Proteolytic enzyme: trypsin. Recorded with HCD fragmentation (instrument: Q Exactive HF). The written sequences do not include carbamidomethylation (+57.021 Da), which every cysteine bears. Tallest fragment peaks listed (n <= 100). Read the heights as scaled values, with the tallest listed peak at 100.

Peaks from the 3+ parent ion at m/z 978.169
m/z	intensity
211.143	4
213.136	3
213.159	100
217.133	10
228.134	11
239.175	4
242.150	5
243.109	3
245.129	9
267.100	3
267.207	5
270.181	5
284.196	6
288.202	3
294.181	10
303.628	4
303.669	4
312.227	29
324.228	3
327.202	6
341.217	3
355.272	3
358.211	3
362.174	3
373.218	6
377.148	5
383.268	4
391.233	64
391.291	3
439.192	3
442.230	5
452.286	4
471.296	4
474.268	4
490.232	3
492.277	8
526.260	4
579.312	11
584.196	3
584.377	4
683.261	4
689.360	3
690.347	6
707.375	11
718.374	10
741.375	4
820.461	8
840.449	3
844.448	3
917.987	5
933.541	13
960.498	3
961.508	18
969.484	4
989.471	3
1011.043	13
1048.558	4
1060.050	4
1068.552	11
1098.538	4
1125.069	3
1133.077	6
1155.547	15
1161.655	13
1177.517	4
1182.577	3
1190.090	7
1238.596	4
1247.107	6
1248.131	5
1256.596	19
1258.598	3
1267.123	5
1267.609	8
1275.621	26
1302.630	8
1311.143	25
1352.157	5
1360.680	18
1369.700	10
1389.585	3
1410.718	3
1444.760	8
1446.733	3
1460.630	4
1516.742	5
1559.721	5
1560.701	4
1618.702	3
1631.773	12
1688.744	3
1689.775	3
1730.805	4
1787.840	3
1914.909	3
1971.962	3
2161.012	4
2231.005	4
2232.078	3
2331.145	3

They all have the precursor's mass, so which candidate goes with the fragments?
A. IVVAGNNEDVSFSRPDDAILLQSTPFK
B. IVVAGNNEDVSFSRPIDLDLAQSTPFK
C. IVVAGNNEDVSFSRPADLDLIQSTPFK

IVVAGNNEDVSFSRPADLDLIQSTPFK, listed as C. The matched b and y ions number 23 for A, 21 for B and 25 for C.

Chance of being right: 99%
Peaks accounted for:
m/z 294.181: y2
m/z 391.233: y3
m/z 492.277: y4
m/z 579.312: y5
m/z 707.375: y6
m/z 820.461: y7
m/z 933.541: y8
m/z 1048.558: y9
m/z 1161.655: y10
m/z 1444.760: y13
m/z 844.448: y15++
m/z 917.987: y16++
m/z 961.508: y17++
m/z 1011.043: y18++
m/z 1068.552: y19++
m/z 1133.077: y20++
m/z 1190.090: y21++
m/z 1247.107: y22++
m/z 1275.621: y23++
m/z 1311.143: y24++
m/z 1360.680: y25++
m/z 213.159: b2
m/z 312.227: b3
m/z 383.268: b4
m/z 1098.538: b11
m/z 474.268: y4-H2O
m/z 689.360: y6-H2O
m/z 690.347: y6-NH3
m/z 1060.050: y19-NH3++
m/z 1238.596: y22-NH3++
m/z 1267.123: y23-NH3++
m/z 1302.630: y24-NH3++
m/z 1352.157: y25-NH3++
m/z 355.272: a4
m/z 217.133: internal-PF-CO
m/z 228.134: internal-VAG
m/z 242.150: internal-IQ
m/z 243.109: internal-AGN
m/z 245.129: internal-PF
m/z 270.181: internal-VVA
m/z 327.202: internal-VVAG